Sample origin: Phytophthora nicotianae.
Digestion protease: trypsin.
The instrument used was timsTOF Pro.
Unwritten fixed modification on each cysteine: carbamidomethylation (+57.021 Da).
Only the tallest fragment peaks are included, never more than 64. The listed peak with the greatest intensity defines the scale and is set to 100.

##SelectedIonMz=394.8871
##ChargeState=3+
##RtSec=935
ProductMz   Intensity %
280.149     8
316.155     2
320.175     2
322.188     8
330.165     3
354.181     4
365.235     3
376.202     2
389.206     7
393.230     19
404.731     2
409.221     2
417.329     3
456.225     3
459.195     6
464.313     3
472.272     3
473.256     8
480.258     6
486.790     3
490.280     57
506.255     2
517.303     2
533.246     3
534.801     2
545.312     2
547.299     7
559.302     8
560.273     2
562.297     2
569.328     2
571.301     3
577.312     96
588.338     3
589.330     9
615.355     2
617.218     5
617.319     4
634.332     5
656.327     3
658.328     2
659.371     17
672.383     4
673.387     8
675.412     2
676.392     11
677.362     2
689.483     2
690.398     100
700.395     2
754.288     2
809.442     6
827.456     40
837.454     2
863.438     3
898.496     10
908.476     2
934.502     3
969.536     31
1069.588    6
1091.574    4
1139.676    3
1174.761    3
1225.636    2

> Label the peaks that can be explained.
y2+ +FR (322.188), y3+ +A (393.230), y4+ +P (490.280), y5+ +S (577.312), y6+ +L (690.398), y7+ +H (827.456), y8+ +A (898.496), y9+ +A (969.536), y10++ +V (534.801), y3-NH3+ (376.202), y4-H2O+ (472.272), y4-NH3+ (473.256), y5-H2O+ (559.302), y6-H2O+ (672.383), y7-H2O+ (809.442), precursor-NH3+++ (389.206), int AHLS (409.221)

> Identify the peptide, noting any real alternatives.
NVAAHLSPAFR
Chance of being right: 0.99
Runners-up: none found

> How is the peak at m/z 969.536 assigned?
m/z 969.536 is assigned as y9+, that is, the last 9 residues (AAHLSPAFR), charge 1+.

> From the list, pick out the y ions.
y2, y3, y4, y5, y6, y7, y8, y9 and y10.

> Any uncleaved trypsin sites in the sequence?
Missed sites: 0.